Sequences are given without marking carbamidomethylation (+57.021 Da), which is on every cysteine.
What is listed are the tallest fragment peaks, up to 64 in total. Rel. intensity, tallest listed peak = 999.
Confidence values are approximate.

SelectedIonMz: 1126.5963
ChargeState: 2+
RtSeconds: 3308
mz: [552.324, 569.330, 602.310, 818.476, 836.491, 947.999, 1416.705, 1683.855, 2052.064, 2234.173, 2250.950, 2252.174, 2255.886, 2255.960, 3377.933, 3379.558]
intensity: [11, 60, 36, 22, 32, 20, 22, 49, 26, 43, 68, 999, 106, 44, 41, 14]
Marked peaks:
569.330 b6
602.310 y5
818.476 b9-H2O
836.491 b9
1416.705 y14
1683.855 y17
2052.064 y21
2252.174 parent
Suggested sequence: TVGTPIPAVPGSTNTGTVPTQEK
ID confidence: 0.60

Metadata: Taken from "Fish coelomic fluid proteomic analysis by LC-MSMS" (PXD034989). Proteins were digested with trypsin. Analysis was carried out on timsTOF Pro.